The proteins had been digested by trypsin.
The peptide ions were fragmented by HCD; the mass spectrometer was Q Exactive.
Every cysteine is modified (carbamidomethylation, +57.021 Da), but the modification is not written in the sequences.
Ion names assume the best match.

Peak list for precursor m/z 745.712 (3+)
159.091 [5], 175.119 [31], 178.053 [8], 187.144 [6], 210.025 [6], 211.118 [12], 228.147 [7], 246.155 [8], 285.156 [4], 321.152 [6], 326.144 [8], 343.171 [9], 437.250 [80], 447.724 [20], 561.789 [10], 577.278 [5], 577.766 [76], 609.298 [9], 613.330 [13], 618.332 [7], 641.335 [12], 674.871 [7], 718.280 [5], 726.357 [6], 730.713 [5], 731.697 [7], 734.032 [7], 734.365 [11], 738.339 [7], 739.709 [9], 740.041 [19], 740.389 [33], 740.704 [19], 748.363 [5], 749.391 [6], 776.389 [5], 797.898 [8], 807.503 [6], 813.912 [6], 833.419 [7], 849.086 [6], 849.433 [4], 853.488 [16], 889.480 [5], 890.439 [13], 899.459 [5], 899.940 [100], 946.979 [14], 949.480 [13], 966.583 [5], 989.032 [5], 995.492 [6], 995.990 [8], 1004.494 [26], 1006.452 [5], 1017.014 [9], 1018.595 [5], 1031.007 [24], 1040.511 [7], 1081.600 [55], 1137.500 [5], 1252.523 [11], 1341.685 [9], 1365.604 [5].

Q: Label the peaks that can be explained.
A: 175.119: y1 | 211.118: b2-NH3 | 228.147: b2 | 285.156: internal NAV | 321.152: y2-NH3 | 326.144: b3-NH3 | 343.171: b3 | 437.250: y3 | 447.724: y7²⁺ | 577.766: y9²⁺ | 609.298: y5 | 641.335: b6 | 738.339: y6 | 739.709: p-H2O³⁺ | 740.041: p-NH3³⁺ | 740.389: b13-H2O²⁺ | 748.363: y12²⁺ | 749.391: b13²⁺ | 797.898: y13²⁺ | 813.912: b14²⁺ | 833.419: y14²⁺ | 853.488: b8 | 890.439: y15²⁺ | 899.940: b16²⁺ | 946.979: y16²⁺ | 949.480: b17²⁺ | 995.492: y17-H2O²⁺ | 995.990: y17-H2O²⁺ M+1 | 1004.494: y17²⁺ | 1006.452: y8-NH3 | 1031.007: b18²⁺ | 1081.600: b10 | 1137.500: y9-NH3 | 1252.523: y10-NH3 | 1341.685: b12 | 1365.604: y11-NH3

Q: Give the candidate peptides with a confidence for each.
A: ARDINAVLIDMERQ(+0.98)GDVYR - near certain

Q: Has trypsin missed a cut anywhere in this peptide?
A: The chain stayed uncut after R2 and R13, which makes 2.